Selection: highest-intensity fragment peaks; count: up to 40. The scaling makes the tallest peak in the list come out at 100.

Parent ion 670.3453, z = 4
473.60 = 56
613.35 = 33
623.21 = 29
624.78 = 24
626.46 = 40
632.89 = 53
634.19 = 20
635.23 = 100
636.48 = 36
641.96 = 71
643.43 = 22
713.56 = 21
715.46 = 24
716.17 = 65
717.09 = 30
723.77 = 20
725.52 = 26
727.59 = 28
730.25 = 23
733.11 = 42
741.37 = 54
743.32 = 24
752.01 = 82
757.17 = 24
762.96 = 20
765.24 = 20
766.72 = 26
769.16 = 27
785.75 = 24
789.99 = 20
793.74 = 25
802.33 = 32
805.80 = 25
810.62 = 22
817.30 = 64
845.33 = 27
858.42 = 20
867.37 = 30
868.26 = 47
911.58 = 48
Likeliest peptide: DC(cam)LRANKSTMAWGLEARVPFLDK
Est. probability: 0.90
Other possibilities: none in contention
Calculated mass: 2677.3469 Da
Mass error: +2.0 ppm
Matched intensity: 16%
Bond coverage: 4 of 22
Species: Schizosaccharomyces pombe
Observed mass: 2677.352 Da
Order not shown by the fragments: D1-N6, K7-T9, M10-A11, G13-K23
Annotated peaks: y11(2+) 623.21, y12(2+) 716.17, y14(2+) 817.30, b6 730.25, b11(2+) 624.78, b15(2+) or y15(2+) 867.37

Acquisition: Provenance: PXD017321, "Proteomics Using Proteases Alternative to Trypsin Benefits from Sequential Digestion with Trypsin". Sample organism: Schizosaccharomyces pombe OY26. Acquisition details: instrument LTQ Orbitrap Elite, fragmentation CID. The fragment scans are low resolution (about ±0.5 m/z).